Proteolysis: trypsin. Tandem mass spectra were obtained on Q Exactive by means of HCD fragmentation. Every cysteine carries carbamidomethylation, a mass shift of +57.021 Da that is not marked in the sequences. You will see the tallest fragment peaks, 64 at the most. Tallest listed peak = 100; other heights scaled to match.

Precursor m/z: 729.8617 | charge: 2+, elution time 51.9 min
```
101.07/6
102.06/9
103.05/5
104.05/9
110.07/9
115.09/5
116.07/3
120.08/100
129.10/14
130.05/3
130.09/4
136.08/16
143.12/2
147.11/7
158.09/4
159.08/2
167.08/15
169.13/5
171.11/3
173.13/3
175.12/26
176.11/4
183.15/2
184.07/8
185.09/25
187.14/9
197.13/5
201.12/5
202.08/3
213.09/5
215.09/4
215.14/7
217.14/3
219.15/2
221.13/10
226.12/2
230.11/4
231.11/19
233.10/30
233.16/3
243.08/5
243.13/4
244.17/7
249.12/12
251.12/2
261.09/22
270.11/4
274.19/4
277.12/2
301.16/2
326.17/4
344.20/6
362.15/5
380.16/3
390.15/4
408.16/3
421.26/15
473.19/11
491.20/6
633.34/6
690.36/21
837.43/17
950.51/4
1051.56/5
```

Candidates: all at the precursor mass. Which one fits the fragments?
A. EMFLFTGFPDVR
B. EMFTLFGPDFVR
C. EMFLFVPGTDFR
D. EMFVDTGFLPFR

EMFTLFGPDFVR, option B. A count of matched b and y ions gives 7 for A, 10 for B, 4 for C and 4 for D.

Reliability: 0.99
Fragment matches:
- y1, 175.12
- y2, 274.19
- y3, 421.26
- y5, 633.34
- y6, 690.36
- y7, 837.43
- y8, 950.51
- y9, 1051.56
- b2, 261.09
- b3, 408.16
- y1-17, 158.09
- b2-18, 243.08
- b3-18, 390.15
- b4-18, 491.20
- a1, 102.06
- a2, 233.10
- a3, 380.16
- internal PD-28, 185.09
- internal TL-28, 187.14
- internal TL-18, 197.13
- internal PD, 213.09
- internal TL, 215.14
- internal FT-28, 221.13
- internal FT-18, 231.11
- internal FT, 249.12
- internal GPD, 270.11
- Imm-M, 104.05
- Imm-F, 120.08